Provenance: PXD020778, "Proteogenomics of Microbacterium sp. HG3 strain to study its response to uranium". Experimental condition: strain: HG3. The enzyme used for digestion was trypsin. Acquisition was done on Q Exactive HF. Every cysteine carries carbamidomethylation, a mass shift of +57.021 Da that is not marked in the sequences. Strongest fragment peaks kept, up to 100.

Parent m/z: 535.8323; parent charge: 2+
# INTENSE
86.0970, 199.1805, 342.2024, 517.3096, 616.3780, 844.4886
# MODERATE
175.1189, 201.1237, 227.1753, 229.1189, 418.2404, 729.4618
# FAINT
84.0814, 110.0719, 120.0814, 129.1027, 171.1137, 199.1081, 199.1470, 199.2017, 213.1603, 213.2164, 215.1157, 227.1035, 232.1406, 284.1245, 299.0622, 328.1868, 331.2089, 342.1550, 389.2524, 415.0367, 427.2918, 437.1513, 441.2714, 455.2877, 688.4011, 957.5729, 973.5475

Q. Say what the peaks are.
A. 86.0970: Imm-L/I | 175.1189: y1 | 199.1805: a2 | 201.1237: int. LD-CO | 213.1603: int. IV | 215.1157: y2-NH3 | 227.1753: b2 | 229.1189: int. LD | 232.1406: y2 | 328.1868: int. DIV | 331.2089: y3 | 342.2024: b3 | 418.2404: y4 | 427.2918: a4 | 441.2714: int. LDIV | 455.2877: b4 | 517.3096: y5 | 616.3780: y6 | 729.4618: y7 | 844.4886: y8 | 957.5729: y9

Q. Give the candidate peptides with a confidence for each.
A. LLDIVVSVGR
Certainty: 99%

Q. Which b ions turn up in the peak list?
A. b2, b3 and b4.

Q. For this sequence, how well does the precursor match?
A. m/z calculated: 535.8320. Resulting error: +0.5 ppm.

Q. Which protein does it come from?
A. DNA ligase (ligA, A0A147EUG8, Microbacterium testaceum), residues 377 to 386; it is shared, with other genes numbering 2.

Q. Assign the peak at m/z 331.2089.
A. Assignment for m/z 331.2089: y3, i.e. the last 3 residues (VGR), charge 1+.